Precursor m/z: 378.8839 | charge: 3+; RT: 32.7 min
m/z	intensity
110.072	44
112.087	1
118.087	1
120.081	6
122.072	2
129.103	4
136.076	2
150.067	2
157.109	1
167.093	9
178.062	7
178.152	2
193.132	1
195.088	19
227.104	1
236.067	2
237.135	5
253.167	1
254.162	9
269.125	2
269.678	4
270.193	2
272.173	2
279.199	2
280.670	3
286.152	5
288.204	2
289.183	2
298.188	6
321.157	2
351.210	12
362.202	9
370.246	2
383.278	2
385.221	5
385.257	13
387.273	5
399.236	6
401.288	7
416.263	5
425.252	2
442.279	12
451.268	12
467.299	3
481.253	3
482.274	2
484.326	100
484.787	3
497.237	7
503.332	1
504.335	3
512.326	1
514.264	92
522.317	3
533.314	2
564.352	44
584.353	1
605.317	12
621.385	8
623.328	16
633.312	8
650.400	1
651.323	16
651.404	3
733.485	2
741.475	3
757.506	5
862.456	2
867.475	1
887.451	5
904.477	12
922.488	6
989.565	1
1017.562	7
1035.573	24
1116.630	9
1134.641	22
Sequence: REVEVHLPR
Conf.: secure, 99%
Other candidates: none found
Calculated mass: 1133.6305 Da
Precursor mass error: -0.6 ppm
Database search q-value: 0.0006
Protein match: Serpin B11 (SERPINB11, Q96P15)
Position in protein: 280-288
Organism: Homo sapiens
Precursor neutral mass: 1133.630 Da
Fragment matches: [(110.072, "imm. H"), (112.087, "imm. R-NH3"), (157.109, "y1-H2O"), (193.132, "y3^2+"), (254.162, "y2-H2O"), (269.125, "b2-NH3"), (272.173, "y2"), (286.152, "b2"), (385.221, "b3"), (385.257, "y3"), (425.252, "y7^2+"), (497.237, "b4-NH3"), (514.264, "b4"), (522.317, "y4"), (621.385, "y5"), (1134.641, "precursor")]

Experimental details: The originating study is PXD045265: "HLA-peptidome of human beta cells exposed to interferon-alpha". Sample organism: Homo sapiens. The peptides went into the measurement without being digested by a protease. Mass spectrometer used: Q Exactive HF.